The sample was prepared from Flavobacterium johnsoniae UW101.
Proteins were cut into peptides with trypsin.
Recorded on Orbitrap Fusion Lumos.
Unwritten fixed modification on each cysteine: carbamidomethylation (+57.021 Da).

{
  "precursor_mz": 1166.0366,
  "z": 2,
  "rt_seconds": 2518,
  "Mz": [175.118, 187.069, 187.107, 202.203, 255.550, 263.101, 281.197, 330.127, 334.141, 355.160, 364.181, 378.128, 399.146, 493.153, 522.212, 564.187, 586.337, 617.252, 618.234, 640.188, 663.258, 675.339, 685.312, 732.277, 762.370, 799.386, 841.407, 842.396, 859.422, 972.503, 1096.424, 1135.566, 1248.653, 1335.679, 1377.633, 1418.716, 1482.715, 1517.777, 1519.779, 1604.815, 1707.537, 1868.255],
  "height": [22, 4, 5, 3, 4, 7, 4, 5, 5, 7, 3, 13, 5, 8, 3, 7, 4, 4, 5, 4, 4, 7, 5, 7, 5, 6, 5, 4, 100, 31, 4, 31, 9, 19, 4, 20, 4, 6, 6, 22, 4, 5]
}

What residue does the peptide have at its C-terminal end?
It is arginine (R).

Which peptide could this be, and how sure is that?
#1 ADFDDVSVM[Oxidation]SLYLPSGTNIDR, probability 99%

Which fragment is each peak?
175.118 -> y1; 187.069 -> b2; 187.107 -> int. VS; 263.101 -> int. DF; 330.127 -> int. DDV; 334.141 -> b3; 378.128 -> int. DFD; 493.153 -> int. DFDD; 564.187 -> b5; 663.258 -> b6; 675.339 -> y6; 732.277 -> b7-H2O; 762.370 -> y7; 841.407 -> y8-H2O; 842.396 -> y8-NH3; 859.422 -> y8; 972.503 -> y9; 1135.566 -> y10; 1248.653 -> y11; 1335.679 -> y12; 1418.716 -> y13-CH4SO; 1482.715 -> y13; 1517.777 -> y14-CH4SO; 1604.815 -> y15-CH4SO

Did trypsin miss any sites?
The peptide contains none.

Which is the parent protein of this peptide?
Exodeoxyribonuclease III Xth (Fjoh_0832, A5FLQ0), residues 98 to 118.

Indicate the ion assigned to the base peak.
m/z 859.422 represents y8, namely the last 8 residues (PSGTNIDR), charge 1+.